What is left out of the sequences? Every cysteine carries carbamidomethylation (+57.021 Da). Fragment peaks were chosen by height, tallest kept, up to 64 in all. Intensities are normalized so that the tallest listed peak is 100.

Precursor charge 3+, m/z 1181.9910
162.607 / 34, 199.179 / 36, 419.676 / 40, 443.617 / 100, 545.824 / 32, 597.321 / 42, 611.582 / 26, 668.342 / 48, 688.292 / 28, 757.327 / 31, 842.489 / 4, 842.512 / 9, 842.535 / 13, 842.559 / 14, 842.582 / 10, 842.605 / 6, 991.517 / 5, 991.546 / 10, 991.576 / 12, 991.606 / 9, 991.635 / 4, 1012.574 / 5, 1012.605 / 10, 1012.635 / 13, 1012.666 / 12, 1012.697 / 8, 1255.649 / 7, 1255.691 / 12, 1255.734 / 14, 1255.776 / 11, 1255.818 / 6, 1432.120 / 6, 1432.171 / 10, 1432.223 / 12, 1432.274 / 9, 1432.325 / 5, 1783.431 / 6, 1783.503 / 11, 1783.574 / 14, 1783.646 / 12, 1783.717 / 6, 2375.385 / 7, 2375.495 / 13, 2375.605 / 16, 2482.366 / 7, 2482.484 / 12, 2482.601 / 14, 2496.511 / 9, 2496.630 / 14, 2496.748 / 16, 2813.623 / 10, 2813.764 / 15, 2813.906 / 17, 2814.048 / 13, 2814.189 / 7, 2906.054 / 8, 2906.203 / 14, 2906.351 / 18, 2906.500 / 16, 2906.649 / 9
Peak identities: 842.535 y(7), 1012.666 y(9), 1255.734 y(11), 842.489 y(15) 2+, 597.321 b(5), 668.342 b(6), 991.576 b(9)
Likeliest peptide: AFLHQAPLILLDEPTSNLDSLNEAVILQSLLR
Estimated probability: 0.60

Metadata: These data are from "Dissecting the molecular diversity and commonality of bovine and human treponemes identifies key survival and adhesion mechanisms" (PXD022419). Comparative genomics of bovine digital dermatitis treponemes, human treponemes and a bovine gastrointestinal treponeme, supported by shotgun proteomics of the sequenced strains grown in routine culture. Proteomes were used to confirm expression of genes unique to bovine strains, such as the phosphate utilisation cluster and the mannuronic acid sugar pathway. Sample conditions: material: cell pellet. Proteins were cut into peptides with trypsin. For these measurements the instrument was Q Exactive.